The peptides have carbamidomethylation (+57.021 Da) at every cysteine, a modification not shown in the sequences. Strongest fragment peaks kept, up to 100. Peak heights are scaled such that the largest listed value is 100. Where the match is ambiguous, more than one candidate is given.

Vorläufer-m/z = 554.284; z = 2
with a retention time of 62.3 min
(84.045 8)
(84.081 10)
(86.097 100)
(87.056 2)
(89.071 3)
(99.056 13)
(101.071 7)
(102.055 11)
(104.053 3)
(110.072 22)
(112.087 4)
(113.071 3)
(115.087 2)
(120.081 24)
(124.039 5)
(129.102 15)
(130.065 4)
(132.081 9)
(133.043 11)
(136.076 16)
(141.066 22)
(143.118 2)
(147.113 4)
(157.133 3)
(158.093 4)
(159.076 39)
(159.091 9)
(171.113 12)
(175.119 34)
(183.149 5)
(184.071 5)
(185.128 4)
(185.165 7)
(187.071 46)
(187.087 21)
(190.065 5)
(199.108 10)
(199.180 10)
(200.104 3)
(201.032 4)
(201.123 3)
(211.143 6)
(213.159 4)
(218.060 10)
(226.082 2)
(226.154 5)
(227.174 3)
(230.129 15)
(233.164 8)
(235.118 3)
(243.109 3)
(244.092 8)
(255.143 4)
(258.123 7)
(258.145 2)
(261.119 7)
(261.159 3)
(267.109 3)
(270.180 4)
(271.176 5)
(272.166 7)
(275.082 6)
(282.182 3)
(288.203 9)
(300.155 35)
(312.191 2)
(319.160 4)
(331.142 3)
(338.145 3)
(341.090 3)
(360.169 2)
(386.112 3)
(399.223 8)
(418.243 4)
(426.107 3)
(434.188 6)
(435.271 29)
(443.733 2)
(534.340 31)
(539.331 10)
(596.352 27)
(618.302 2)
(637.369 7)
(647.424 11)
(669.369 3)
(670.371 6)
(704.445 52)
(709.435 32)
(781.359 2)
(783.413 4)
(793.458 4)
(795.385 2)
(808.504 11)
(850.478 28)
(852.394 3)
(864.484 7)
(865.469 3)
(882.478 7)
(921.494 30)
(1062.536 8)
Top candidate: GEGCGLVFLR (confidence 0.99)
PTMs: only the fixed ones
Calculated monoisotopic mass: 1106.5543 Da
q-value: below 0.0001
Protein match: Polyketide synthase type I (MXAN_4298, Q1D4F0)
Protein positions: 272-281
Organism: Myxococcus xanthus
Residues the ladder does not order: G1-E2
Assignments: y1+ at 175.119, y2+ at 288.203, y3+ at 435.271, y4+ at 534.340, y5+ at 647.424, y6+ at 704.445, y7+ at 864.484, y8+ at 921.494, b2+ at 187.071, b3+ at 244.092, y1-NH3+ at 158.093, y2-NH3+ at 271.176, y3-NH3+ at 418.243, b3-H2O+ at 226.082, b4-H2O+ at 386.112, a2+ at 159.076, internal GL-CO at 143.118, internal GL at 171.113, internal LV-CO at 185.165, internal GC-CO at 190.065, internal LV at 213.159, internal GC at 218.060, internal FL-CO at 233.164, internal FL at 261.159, internal GLV at 270.180, internal GCG at 275.082, internal CGL at 331.142, immonium E-H2O at 84.045, immonium L/I at 86.097, immonium E at 102.055, immonium R-NH3 at 112.087, immonium F at 120.081, immonium C(cam) at 133.043
Likely co-fragmented peptide: DALVIGPGIPR/2 at m/z 554.33, with b3+ at 300.155, b4+ at 399.223, y5+ at 539.331, y6+ at 596.352, y7+ at 709.435, y8+ at 808.504

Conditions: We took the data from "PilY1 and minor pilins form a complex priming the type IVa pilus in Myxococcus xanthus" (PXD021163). Origin (species): Myxococcus xanthus DK 1622. Experimental condition: strain: DK1622 derivative. Proteolysis: trypsin. Measurements were performed with Q Exactive as the instrument.